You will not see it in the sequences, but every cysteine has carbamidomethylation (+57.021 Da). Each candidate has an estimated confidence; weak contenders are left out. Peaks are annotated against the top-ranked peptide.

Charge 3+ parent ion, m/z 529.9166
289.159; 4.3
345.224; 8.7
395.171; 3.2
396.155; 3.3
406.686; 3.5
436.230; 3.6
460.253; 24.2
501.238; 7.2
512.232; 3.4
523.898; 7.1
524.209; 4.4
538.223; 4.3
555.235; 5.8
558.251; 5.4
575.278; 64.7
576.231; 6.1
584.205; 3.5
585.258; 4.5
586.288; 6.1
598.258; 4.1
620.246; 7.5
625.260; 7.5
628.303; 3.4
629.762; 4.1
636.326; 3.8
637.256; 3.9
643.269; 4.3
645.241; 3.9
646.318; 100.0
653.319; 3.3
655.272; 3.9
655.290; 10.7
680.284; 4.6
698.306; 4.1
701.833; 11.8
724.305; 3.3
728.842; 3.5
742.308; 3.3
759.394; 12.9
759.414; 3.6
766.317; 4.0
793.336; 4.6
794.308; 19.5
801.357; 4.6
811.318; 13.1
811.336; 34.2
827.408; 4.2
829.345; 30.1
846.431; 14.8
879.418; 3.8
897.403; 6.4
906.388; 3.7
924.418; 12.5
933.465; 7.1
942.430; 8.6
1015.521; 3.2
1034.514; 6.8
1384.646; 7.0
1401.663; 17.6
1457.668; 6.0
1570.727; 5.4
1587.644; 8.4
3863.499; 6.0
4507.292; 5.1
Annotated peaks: 759.394 -> y7 | 846.431 -> y8 +S | 933.465 -> y9 +S | 1034.514 -> y10 +T | 586.288 -> y11++ +H | 1401.663 -> y13 +TE | 655.290 -> b5 | 742.308 -> b6 +S | 829.345 -> b7 +S | 1384.646 -> y13-NH3 | 724.305 -> b6-H2O | 811.336 -> b7-H2O | 698.306 -> b13-H2O++ | 801.357 -> a7
Peptide call: WTEHTSSVADDALR
Certainty: highly likely, 90%
PTMs: none
Formula: C67H102N20O25
Theoretical neutral mass: 1586.7325 Da
Precursor error: -2.8 ppm
Bonds covered: 6 of 13
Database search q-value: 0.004
Neutral mass: 1586.728 Da

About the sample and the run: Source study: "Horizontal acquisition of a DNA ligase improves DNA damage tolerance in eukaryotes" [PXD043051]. In terms of species, the sample is from Adineta vaga. Conditions of this sample: material: whole animal soluble protein extract. Enzyme used for proteolysis: trypsin. Instrument of acquisition: timsTOF Pro.